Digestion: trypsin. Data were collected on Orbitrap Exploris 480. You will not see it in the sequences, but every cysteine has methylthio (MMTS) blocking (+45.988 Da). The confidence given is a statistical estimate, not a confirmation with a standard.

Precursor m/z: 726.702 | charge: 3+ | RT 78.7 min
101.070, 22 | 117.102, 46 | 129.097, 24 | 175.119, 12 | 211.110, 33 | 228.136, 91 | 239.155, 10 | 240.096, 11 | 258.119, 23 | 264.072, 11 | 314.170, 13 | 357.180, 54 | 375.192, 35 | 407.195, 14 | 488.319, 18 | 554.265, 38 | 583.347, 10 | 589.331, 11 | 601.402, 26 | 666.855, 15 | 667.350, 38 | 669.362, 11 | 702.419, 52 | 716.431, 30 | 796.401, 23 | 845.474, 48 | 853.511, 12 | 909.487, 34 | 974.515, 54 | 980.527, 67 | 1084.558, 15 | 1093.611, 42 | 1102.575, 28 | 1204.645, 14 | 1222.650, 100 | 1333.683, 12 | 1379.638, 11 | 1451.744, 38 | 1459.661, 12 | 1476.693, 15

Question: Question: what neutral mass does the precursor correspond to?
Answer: 2177.084 Da, which is the difference m/z − 1.00728 multiplied by 3.

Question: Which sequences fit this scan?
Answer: FKLEALPCQQEEDLLSLR
Confidence: 99%
Alternative assignments: n/a

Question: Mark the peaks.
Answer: 175.119 is y1 +R, 488.319 is y4 +LSL, 601.402 is y5 +L, 716.431 is y6 +D, 845.474 is y7 +E, 974.515 is y8 +E, 1102.575 is y9 +Q, 1379.638 is y11 +CQ, 1476.693 is y12 +P, 589.331 is b5, 702.419 is b6 +L, 1084.558 is y9-H2O, 1459.661 is y12-NH3, 314.170 is int. LEA, 101.070 is imm(Q)

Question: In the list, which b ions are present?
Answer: b5 and b6.

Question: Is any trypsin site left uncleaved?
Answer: Yes: after K2 (1 in all).